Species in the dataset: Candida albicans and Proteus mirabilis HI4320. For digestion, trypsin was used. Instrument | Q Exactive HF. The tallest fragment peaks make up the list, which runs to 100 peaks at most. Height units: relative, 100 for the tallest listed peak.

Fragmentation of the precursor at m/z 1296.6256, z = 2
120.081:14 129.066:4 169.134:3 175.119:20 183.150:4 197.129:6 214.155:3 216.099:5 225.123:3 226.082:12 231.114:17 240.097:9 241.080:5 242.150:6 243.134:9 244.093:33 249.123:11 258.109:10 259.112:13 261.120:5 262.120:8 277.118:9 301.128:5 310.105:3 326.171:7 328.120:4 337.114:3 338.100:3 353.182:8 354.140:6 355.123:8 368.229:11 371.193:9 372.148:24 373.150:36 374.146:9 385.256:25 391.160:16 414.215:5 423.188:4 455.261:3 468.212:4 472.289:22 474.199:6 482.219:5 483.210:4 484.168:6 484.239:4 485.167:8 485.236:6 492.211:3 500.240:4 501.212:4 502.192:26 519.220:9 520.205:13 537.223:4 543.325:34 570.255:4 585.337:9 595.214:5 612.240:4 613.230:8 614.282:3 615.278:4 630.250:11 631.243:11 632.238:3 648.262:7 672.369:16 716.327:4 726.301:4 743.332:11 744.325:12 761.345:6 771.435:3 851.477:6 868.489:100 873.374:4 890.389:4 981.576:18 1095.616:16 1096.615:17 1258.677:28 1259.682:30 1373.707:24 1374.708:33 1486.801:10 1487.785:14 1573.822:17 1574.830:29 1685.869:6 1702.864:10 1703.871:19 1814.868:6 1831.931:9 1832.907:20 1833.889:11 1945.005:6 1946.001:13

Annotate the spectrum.
120.081 is F immonium, 169.134 is int(PV-CO), 175.119 is y1, 197.129 is int(PV), 214.155 is int(QL-CO), 216.099 is int(NE-CO), 225.123 is int(LE-H2O), 226.082 is int(NE-H2O), 240.097 is int(EQ-H2O), 242.150 is int(QL), 243.134 is int(LE), 244.093 is int(NE), 249.123 is a2, 258.109 is int(EQ), 262.120 is int(FN), 277.118 is b2, 326.171 is int(PVE), 353.182 is int(EQL-H2O), 354.140 is int(NEQ-H2O), 368.229 is y3-NH3, 371.193 is int(EQL), 372.148 is int(NEQ), 373.150 is b3-H2O, 385.256 is y3, 391.160 is b3, 455.261 is y4-NH3, 472.289 is y4, 484.239 is int(PVEAS), 485.236 is int(NEQL), 492.211 is a4, 502.192 is b4-H2O, 519.220 is int(FNEQ), 520.205 is b4, 543.325 is y5, 630.250 is b5-H2O, 648.262 is b5, 672.369 is y6, 743.332 is b6-H2O, 744.325 is b6-NH3, 761.345 is b6, 771.435 is y7, 868.489 is y8, 890.389 is b7, 981.576 is y9, 1095.616 is y10, 1096.615 is y10 iso1, 1258.677 is y11, 1259.682 is y11 iso1, 1373.707 is y12, 1374.708 is y12 iso1, 1486.801 is y13, 1573.822 is y14, 1574.830 is y14 iso1, 1702.864 is y15, 1703.871 is y15 iso1, 1814.868 is y16-NH3, 1945.005 is y17, 1946.001 is y17 iso1

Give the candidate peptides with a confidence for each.
1. EFNEQLEESIDYNLPVEASPIR - 99%